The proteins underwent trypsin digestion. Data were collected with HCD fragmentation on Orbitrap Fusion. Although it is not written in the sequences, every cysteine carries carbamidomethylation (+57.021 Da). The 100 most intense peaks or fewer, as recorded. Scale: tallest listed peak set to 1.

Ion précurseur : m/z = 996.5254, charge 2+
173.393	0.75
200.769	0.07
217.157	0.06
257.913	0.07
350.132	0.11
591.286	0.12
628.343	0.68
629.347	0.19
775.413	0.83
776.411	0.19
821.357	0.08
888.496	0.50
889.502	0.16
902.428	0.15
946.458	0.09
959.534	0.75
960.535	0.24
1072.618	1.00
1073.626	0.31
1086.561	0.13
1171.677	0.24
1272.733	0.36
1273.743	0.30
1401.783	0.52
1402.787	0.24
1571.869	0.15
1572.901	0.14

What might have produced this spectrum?
1. SFDAGLETVLALFPELGGR	confident

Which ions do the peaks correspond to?
628.343 -> y(6); 775.413 -> y(7); 888.496 -> y(8); 959.534 -> y(9); 1072.618 -> y(10); 1171.677 -> y(11); 1272.733 -> y(12); 1401.783 -> y(13); 1571.869 -> y(15); 350.132 -> b(3); 591.286 -> b(6); 821.357 -> b(8); 902.428 -> b(9)-H2O; 1086.561 -> b(11)-H2O; 629.347 -> y(6) 13C; 776.411 -> y(7) 13C; 889.502 -> y(8) 13C; 960.535 -> y(9) 13C; 1073.626 -> y(10) 13C; 1273.743 -> y(12) 13C; 1402.787 -> y(13) 13C

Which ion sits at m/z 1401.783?
The peak at m/z 1401.783 belongs to y(13), i.e. the last 13 residues (ETVLALFPELGGR), charge 1+.

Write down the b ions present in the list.
b3, b6 and b8.

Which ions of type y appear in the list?
y6, y7, y8, y9, y10, y11, y12, y13 and y15.

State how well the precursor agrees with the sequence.
The mass error is -0.1 ppm, as the calculated m/z is 996.5255.